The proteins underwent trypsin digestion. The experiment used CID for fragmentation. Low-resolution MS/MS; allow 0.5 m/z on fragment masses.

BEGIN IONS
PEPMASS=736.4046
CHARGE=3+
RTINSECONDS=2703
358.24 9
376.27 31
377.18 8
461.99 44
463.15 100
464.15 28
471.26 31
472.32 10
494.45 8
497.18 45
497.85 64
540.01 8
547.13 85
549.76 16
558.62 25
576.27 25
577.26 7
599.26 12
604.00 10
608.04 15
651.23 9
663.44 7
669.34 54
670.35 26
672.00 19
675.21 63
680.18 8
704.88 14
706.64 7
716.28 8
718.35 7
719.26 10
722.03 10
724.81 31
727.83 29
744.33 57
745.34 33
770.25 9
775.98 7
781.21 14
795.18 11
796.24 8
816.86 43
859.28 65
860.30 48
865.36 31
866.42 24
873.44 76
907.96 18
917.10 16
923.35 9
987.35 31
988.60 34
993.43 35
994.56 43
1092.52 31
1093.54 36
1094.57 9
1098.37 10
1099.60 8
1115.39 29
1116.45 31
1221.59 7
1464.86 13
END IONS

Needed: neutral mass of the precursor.
Neutral mass: 2206.192 Da; formula: (m/z − 1.00728) × 3.

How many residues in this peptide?
Number of residues: 19.

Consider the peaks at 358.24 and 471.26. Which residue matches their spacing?
Taking the difference yields 113.02, in agreement with leucine or isoleucine (L/I), residue mass 113.08.

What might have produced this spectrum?
(+229.16)-QLPTPVGAVQQDPALSSNR (prob. 99%)

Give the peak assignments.
y3 376.27, y4 463.15, y5 576.27, y7 744.33, y8 859.28, y9 987.35, y9²⁺ 494.45, y10 1115.39, y10²⁺ 558.62, y11²⁺ 608.04, y13²⁺ 672.00, y15²⁺ 770.25, b1 358.24, b2 471.26, b4 669.34, b6 865.36, b8 993.43, b9 1092.52, b9²⁺ 547.13, b11²⁺ 675.21, b13²⁺ 781.21, b14²⁺ 816.86, b15²⁺ 873.44, y10-NH3 1098.37, y13-NH3²⁺ 663.44, b4-H2O 651.23, y3 13C 377.18, y4 13C 464.15, b2 13C 472.32, y5 13C 577.26, b4 13C 670.35, y7 13C 745.34